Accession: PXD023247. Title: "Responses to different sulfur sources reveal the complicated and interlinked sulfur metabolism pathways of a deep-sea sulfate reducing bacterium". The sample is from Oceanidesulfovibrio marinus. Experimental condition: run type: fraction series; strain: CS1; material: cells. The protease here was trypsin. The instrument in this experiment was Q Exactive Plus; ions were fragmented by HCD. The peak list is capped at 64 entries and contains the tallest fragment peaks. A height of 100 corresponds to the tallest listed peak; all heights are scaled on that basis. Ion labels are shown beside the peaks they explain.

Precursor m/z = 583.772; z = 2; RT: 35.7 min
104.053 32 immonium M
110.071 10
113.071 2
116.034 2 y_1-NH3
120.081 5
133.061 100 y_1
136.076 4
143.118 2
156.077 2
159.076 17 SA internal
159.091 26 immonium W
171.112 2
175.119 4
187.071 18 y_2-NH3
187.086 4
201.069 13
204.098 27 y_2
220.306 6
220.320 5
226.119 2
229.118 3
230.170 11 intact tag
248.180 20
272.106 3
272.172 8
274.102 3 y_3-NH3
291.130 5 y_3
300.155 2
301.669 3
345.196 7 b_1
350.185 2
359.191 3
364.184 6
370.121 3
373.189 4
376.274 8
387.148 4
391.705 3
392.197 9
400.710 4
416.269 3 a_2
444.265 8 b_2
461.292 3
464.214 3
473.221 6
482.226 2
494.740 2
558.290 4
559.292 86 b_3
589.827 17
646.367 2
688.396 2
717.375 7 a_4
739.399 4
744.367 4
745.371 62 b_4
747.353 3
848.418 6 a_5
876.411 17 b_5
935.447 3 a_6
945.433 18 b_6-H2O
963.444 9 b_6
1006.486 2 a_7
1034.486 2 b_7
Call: [TMT6plex]-DVDWMSAN
Probability: 0.99
Elemental formula: C47[13C]4H76N11[15N]O17S
Calculated mass: 1165.5277 Da
Matched intensity: 71%
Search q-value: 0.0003
Precursor neutral mass: 1165.529 Da
Residues the ladder does not order: none